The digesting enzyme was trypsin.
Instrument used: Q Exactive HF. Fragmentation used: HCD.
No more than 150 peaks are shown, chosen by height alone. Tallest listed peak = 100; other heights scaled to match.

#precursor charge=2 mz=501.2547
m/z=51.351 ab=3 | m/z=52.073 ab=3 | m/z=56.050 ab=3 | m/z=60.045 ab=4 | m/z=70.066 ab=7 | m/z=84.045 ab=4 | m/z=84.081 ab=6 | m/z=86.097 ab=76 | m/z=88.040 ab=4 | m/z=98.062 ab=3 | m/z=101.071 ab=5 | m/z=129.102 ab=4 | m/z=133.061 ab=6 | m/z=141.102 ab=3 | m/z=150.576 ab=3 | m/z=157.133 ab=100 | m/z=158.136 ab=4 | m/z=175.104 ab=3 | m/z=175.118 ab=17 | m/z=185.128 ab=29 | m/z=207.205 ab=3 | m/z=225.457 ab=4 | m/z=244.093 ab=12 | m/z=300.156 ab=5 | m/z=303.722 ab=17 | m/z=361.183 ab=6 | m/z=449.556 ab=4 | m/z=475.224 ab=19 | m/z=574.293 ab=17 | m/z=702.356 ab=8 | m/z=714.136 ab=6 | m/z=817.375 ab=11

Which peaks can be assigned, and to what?
* 84.045 = Imm-Q-17
* 86.097 = Imm-L/I
* 88.040 = Imm-D
* 101.071 = Imm-Q
* 157.133 = a2
* 158.136 = a2+i
* 175.118 = y1
* 185.128 = b2
* 244.093 = int(DQ)
* 300.156 = b3
* 361.183 = y3
* 475.224 = y4
* 574.293 = y5
* 702.356 = y6
* 817.375 = y7

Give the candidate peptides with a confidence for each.
1. AIDQVNADR | firm, 99%